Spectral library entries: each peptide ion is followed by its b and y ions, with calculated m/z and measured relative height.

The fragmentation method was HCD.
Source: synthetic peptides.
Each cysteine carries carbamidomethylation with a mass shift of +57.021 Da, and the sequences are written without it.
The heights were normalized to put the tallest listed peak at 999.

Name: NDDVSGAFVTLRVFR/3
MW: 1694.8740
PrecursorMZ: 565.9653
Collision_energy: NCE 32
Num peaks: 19
175.119 60 y1
230.077 163 b2
322.187 7 y2
345.104 193 b3
345.724 8 y5^2+
396.248 7 y6^2+
421.256 8 y3
444.173 21 b4
445.782 16 y7^2+
519.316 57 y8^2+
531.205 5 b5
554.835 40 y9^2+
583.346 299 y10^2+
626.862 999 y11^2+
676.396 348 y12^2+
733.909 367 y13^2+
761.388 6 b14^2+
791.423 105 y14^2+
1037.625 10 y8

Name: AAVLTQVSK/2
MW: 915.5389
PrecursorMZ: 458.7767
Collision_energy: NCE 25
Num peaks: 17
143.081 316 b2
147.113 30 y1
234.145 85 y2
242.150 376 b3
333.213 56 y3
338.205 22 y6^2+
355.234 40 b4
387.740 202 y7^2+
423.258 16 y8^2+
456.282 15 b5
461.272 74 y4
562.320 725 y5
584.340 4 b6
675.404 999 y6
683.409 10 b7
774.472 588 y7
845.509 67 y8

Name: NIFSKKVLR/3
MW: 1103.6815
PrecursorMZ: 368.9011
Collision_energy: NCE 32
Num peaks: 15
175.119 286 y1
194.139 13 y3^2+
228.134 53 b2
258.187 31 y4^2+
288.203 266 y2
322.234 187 y5^2+
365.750 469 y6^2+
375.203 11 b3
387.271 574 y3
439.285 999 y7^2+
495.827 133 y8^2+
515.366 856 y4
643.461 262 y5
730.493 416 y6
877.562 58 y7

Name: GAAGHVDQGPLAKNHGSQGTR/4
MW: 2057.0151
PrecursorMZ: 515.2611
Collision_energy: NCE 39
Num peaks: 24
129.066 497 b2
175.119 375 y1
200.103 204 b3
371.683 298 y7^2+
394.183 210 b5
422.562 181 y12^3+
461.247 175 y4
492.752 413 y9^2+
493.252 328 b6
528.271 641 y10^2+
548.279 249 y5
584.813 195 y11^2+
601.307 216 y17^3+
605.300 999 y6
608.279 469 b7
633.339 353 y12^2+
661.850 336 y13^2+
742.359 550 y7
783.393 196 y15^2+
793.359 271 b9
832.927 173 y16^2+
856.402 610 y8
984.497 185 y9
1055.534 179 y10

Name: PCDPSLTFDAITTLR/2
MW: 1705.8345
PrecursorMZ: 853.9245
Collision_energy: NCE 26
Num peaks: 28
175.119 42 y1
258.091 370 b2
288.203 16 y2
373.118 876 b3
389.251 37 y3
470.170 33 b4
490.298 101 y4
557.202 54 b5
603.382 37 y5
667.869 208 y12^2+
670.286 145 b6
674.420 159 y6
725.383 72 y13^2+
771.334 75 b7
789.446 129 y7
805.398 77 y14^2+
918.403 29 b8
936.515 247 y8
1033.430 65 b9
1037.563 511 y9
1104.467 21 b10
1150.647 123 y10
1217.551 29 b11
1237.679 109 y11
1318.598 15 b12
1334.731 999 y12
1449.758 493 y13
1609.789 66 y14

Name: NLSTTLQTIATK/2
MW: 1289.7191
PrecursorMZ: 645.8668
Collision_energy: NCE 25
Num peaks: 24
147.113 36 y1
228.134 765 b2
248.160 64 y2
315.166 103 b3
319.198 138 y3
416.214 11 b4
432.282 46 y4
438.263 12 y8^2+
488.787 9 y9^2+
532.303 45 y10^2+
533.329 82 y5
588.845 23 y11^2+
630.346 18 b6
661.388 152 y6
758.404 9 b7
774.472 145 y7
859.452 7 b8
875.520 205 y8
972.536 5 b9
976.567 317 y9
1043.573 6 b10
1063.599 999 y10
1144.621 2 b11
1176.683 4 y11

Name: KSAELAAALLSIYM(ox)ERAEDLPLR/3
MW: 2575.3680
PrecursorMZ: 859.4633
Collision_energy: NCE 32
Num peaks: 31
175.119 169 y1
216.134 99 b2
287.171 60 b3
385.256 77 y3
416.214 89 b4
485.277 52 y8^2+
498.340 999 y4
529.298 161 b5
549.799 11 y9^2+
600.335 149 b6
613.367 65 y5
623.316 18 y10^2+
671.372 99 b7
704.848 20 y11^2+
742.409 101 y6
761.390 22 y12^2+
804.906 95 y13^2+
813.446 24 y7
855.493 45 b9
861.448 117 y14^2+
917.990 107 y15^2+
953.509 162 y16^2+
968.578 32 b10
989.027 259 y17^2+
1024.546 333 y18^2+
1040.025 88 b19^2+
1081.088 145 y19^2+
1096.567 14 b20^2+
1145.609 77 y20^2+
1181.128 104 y21^2+
1224.644 158 y22^2+

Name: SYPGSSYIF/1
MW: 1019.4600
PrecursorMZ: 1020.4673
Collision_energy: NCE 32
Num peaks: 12
166.086 9 y1
251.103 232 b2
279.170 91 y2
348.155 15 b3
405.177 52 b4
442.234 18 y3
492.209 999 b5
579.241 58 b6
742.304 54 b7
770.372 601 y7
855.388 18 b8
933.435 11 y8

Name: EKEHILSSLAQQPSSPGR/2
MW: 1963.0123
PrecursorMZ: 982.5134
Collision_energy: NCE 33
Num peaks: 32
175.119 79 y1
232.140 13 y2
258.145 33 b2
329.193 171 y3
387.187 52 b3
416.225 72 y4
503.257 30 y5
524.246 202 b4
564.294 14 y11^2+
600.310 474 y6
637.330 226 b5
728.369 154 y7
750.414 116 b6
789.423 112 y15^2+
837.446 48 b7
853.945 18 y16^2+
856.427 147 y8
917.992 30 y17^2+
924.479 29 b8
927.464 271 y9
1037.563 38 b9
1040.548 152 y10
1108.600 46 b10
1127.580 268 y11
1214.612 717 y12
1236.658 37 b11
1327.696 999 y13
1364.717 73 b12
1440.781 347 y14
1577.839 71 y15
1635.834 13 b15
1706.882 22 y16

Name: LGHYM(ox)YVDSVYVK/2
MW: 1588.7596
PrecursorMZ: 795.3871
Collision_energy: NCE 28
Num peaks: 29
147.113 271 y1
171.113 6 b2
246.181 299 y2
308.172 603 b3
409.245 301 y3
440.705 10 b7^2+
471.235 196 b4
498.218 22 b8^2+
508.313 35 y4
541.734 91 b9^2+
591.268 40 b10^2+
595.345 214 y5
618.270 106 b5
641.805 21 y10^2+
672.800 52 b11^2+
710.334 999 y11^2+
722.334 15 b12^2+
738.845 281 y12^2+
781.334 71 b6
809.440 106 y7
880.402 91 b7
972.504 193 y8
995.429 124 b8
1082.461 112 b9
1119.539 194 y9
1181.530 214 b10
1282.602 246 y10
1344.593 200 b11
1443.661 56 b12

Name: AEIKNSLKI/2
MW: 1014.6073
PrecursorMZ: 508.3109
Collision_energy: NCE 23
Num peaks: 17
132.102 103 y1
201.087 520 b2
260.197 372 y2
314.171 96 b3
351.729 28 y6^2+
373.281 24 y3
408.271 969 y7^2+
442.266 35 b4
442.764 480 b8^2+
460.313 42 y4
472.792 115 y8^2+
574.356 193 y5
643.341 100 b6
702.451 305 y6
756.425 999 b7
815.535 344 y7
884.520 124 b8

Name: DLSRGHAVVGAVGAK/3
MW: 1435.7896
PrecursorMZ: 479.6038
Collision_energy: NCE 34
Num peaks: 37
138.089 2 y3^2+
147.113 221 y1
218.150 87 y2
223.142 2 y5^2+
229.118 32 b2
275.171 287 y3
301.187 25 y7^2+
316.150 3 b3
333.670 907 b6^2+
350.721 6 y8^2+
369.188 999 b7^2+
374.240 132 y4
418.722 317 b8^2+
445.277 56 y5
454.769 17 y10^2+
468.257 65 b9^2+
472.251 13 b4
483.280 10 y11^2+
496.767 207 b10^2+
502.298 366 y6
529.273 21 b5
532.286 115 b11^2+
561.331 7 y12^2+
581.820 10 b12^2+
601.367 331 y7
604.847 98 y13^2+
610.331 18 b13^2+
645.849 2 b14^2+
661.389 7 y14^2+
666.332 157 b6
700.435 95 y8
737.369 122 b7
771.472 37 y9
836.437 38 b8
935.506 5 b9
992.527 5 b10
1063.564 12 b11

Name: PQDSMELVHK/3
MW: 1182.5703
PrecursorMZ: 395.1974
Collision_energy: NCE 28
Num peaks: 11
147.113 902 y1
226.119 275 b2
248.666 174 y4^2+
284.172 813 y2
341.146 494 b3
383.240 528 y3
428.178 999 b4
496.324 575 y4
559.218 215 b5
625.367 452 y5
688.261 199 b6

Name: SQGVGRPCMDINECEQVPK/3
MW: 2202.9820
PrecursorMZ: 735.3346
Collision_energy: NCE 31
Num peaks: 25
147.113 114 y1
216.098 633 b2
244.166 930 y2
273.119 217 b3
343.234 104 y3
372.188 17 b4
471.293 40 y4
544.734 41 b10^2+
585.310 93 b6
600.335 72 y5
601.276 15 b11^2+
722.819 16 b13^2+
760.366 165 y6
810.347 25 y13^2+
867.356 18 b15^2+
889.408 141 y7
916.908 270 y15^2+
966.442 105 y16^2+
973.434 16 b9
994.953 999 y17^2+
1003.451 261 y8
1088.461 226 b10
1116.535 67 y9
1201.545 67 b11
1231.562 23 y10